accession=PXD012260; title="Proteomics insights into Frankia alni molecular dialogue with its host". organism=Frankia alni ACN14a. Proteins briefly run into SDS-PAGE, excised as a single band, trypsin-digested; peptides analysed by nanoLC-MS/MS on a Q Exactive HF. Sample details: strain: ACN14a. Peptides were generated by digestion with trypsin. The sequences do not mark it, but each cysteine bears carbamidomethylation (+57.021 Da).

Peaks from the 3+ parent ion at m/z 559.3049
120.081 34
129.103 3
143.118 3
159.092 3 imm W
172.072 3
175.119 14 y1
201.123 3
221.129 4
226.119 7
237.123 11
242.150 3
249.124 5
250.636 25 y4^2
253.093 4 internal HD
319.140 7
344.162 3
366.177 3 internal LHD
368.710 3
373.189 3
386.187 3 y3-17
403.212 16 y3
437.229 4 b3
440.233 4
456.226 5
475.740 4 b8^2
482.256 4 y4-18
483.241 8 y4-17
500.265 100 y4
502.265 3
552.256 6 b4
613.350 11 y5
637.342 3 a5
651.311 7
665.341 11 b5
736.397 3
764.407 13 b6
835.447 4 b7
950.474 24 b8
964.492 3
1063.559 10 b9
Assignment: WLHDLVADLLPPMR [very high]
Modifications: none | Formula: C78H122N20O19S | Theoretical neutral mass: 1674.8916 Da | Mass error: +0.8 ppm | Explained intensity: 70% | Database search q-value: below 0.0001 | Species: Frankia alni | Observed mass: 1674.893 Da | Residues the ladder does not order: W1-H3, P12-M13